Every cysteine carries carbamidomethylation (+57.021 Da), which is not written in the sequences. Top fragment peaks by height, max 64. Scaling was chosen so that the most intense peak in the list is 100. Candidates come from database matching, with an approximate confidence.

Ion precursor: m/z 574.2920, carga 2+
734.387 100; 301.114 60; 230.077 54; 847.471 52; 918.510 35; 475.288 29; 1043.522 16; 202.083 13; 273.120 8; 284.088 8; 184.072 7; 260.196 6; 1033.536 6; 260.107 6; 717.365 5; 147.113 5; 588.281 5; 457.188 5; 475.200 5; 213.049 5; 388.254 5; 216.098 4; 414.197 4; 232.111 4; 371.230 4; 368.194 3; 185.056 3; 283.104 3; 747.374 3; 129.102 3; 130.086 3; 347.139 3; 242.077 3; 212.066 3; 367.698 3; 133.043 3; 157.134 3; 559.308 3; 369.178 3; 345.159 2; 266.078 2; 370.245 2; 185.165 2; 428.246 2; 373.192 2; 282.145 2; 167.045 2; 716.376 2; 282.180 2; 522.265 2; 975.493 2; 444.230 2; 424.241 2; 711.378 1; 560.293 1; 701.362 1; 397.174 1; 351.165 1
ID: NDAICVSQLK - firm, 99%
Modifications: only the fixed ones
Calculated mass: 1146.5703 Da
Precursor mass error: -0.8 ppm
Observed mass: 1146.569 Da
Peak annotations: 147.11 y1, 260.20 y2, 388.25 y3, 475.29 y4, 734.39 y6, 367.70 y6 2+, 847.47 y7, 424.24 y7 2+, 918.51 y8, 1033.54 y9, 230.08 b2, 301.11 b3, 414.20 b4, 129.10 y1-H2O, 130.09 y1-NH3, 370.25 y3-H2O, 371.23 y3-NH3, 716.38 y6-H2O, 717.37 y6-NH3, 212.07 b2-H2O, 213.05 b2-NH3, 283.10 b3-H2O, 284.09 b3-NH3, 397.17 b4-NH3, 202.08 a2, 273.12 a3, 216.10 internal SQ, 232.11 internal CV-CO, 260.11 internal CV, 345.16 internal AIC, 347.14 internal CVS, 373.19 internal ICV, 444.23 internal AICV, 475.20 internal CVSQ, 133.04 imm C(cam)

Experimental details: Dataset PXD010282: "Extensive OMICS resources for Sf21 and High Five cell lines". Species in the dataset: Spodoptera frugiperda and Trichoplusia ni. The sample: strain: High Five; material: cells; extract: tryptic peptides, high pH reversed-phase prefractionated; method: MaxQuant Andromeda peak list, HCD FTMS. Enzyme used for proteolysis: trypsin. The peak lists were processed by MaxQuant, which moves fragments of known charge to their 1+ m/z.